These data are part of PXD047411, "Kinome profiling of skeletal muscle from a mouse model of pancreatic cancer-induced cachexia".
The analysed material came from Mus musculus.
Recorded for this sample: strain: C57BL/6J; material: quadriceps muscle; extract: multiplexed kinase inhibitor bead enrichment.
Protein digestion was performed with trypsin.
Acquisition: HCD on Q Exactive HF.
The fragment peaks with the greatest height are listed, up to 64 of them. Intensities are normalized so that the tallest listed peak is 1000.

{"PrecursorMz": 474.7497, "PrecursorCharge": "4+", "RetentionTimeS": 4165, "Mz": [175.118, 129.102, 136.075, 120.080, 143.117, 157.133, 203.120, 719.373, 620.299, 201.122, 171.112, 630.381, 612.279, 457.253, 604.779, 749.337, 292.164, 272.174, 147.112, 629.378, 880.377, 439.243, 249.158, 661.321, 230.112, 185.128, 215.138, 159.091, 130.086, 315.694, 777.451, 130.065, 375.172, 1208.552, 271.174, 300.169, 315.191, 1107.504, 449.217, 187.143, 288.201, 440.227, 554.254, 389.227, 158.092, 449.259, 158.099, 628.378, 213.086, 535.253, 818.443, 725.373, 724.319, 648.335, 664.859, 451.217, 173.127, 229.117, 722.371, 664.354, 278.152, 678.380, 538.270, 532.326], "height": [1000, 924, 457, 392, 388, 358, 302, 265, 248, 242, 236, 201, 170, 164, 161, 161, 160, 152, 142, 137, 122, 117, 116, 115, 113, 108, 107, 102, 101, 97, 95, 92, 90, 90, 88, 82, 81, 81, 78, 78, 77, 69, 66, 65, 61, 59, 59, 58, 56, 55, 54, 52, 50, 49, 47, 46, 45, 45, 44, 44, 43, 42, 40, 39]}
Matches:
* VAIYKLTGAVMHYGNMK - almost certain, 99%
PTMs: none
Elemental formula: C86H138N22O22S2
Precursor mass error: -5.3 ppm
Matched intensity: 38%
Bond coverage: 12 of 16
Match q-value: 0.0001
Source protein: Myosin-4 (Myh4, Q5SX39)
Protein positions: 350-366
Organism: Mus musculus
Observed mass: 1894.970 Da
Annotated peaks: y1-H2O (129.102) | y1-NH3 (130.086) | imm. Y (136.075) | a2 (143.117) | y1 (147.112) | b2 (171.112) | int TGA (230.112) | y2 (278.152) | y6++ (375.172) | y4 (449.217) | y14+++ (538.270) | y10++ (554.254) | y11++ (604.779) | y5 (612.279) | y12++ (661.321) | y13++ (725.373) | y6 (749.337) | y7 (880.377) | y10 (1107.504) | y11 (1208.552)